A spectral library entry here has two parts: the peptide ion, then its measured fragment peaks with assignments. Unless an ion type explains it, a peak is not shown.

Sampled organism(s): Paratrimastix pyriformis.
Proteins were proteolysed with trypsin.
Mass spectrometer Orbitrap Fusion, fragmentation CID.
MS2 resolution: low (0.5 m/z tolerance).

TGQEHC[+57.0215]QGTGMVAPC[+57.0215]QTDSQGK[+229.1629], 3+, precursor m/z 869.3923
433.3	127	y2
434.1	35	y2 iso1
561.4	63	y3
594.4	77	b11^2+
625.3	999	y9^2+
630.5	26	y4-H2O
635.0	94	b12-H2O^2+
648.4	191	y4
649.4	56	y4 iso1
661.0	585	y10^2+
679.5	154	b13^2+
763.4	65	y5
764.3	28	y5 iso1
804.6	30	y13^2+
922.6	49	b17^2+
980.2	68	b18^2+
992.5	39	y7
1116.3	39	b21^2+
1152.6	31	y8
1187.5	42	b11
1188.5	28	b11 iso1
1231.7	26	y9-H2O
1249.7	333	y9
1250.7	274	y9 iso1
1286.7	217	b12
1287.6	164	b12 iso1
1320.7	68	y10
1321.7	61	y10 iso1
1357.7	383	b13
1358.6	368	b13 iso1
How sure: very high

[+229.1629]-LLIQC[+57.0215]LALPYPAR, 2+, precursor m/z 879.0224
315.4	224	a1
343.4	576	y3 or b1
456.3	995	b2
457.4	210	b2 iso1
569.4	836	b3
570.4	254	b3 iso1
586.3	143	y5-NH3
603.2	927	y5
604.3	449	y5 iso1
697.4	337	b4
698.3	177	b4 iso1
716.3	268	y6
787.3	337	y7
900.4	178	y8
970.5	266	b6
1041.6	502	b7
1060.6	239	y9
1154.8	999	b8
1188.7	650	y10
1301.8	471	y11
1414.9	364	y12 or b10
How sure: very high